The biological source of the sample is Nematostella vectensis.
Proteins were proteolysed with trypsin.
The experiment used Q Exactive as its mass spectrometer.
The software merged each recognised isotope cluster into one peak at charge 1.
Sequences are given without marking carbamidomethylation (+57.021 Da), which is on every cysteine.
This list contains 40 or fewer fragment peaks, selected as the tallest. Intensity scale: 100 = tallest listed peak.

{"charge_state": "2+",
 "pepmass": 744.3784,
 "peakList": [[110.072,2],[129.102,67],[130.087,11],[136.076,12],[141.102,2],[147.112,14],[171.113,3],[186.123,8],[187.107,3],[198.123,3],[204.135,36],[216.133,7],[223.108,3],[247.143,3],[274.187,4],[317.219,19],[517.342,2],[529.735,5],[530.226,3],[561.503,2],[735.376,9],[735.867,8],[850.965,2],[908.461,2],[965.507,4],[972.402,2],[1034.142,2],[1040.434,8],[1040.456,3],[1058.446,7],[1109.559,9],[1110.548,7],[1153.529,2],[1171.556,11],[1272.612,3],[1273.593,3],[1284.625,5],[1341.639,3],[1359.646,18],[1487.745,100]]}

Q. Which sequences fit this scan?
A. KSYGSGYGGNSLLGK [firm, 99%]

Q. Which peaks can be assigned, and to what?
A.
  129.102 y1-H2O
  130.087 y1-NH3
  136.076 imm Y
  147.112 y1
  171.113 internal LG
  186.123 y2-H2O
  187.107 y2-NH3
  198.123 b2-H2O
  204.135 y2
  216.133 b2
  317.219 y3
  517.342 y5
  529.735 b11^2+
  735.376 prec-H2O^2+
  735.867 prec-NH3^2+
  965.507 y10
  1040.434 b11-H2O
  1058.446 b11
  1109.559 y12
  1153.529 b12-H2O
  1171.556 b12
  1272.612 y13
  1284.625 b13
  1341.639 b14
  1359.646 y14
  1487.745 prec

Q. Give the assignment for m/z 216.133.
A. The peak at m/z 216.133 is assigned to b2, which represents the first 2 residues (KS), charge 1+.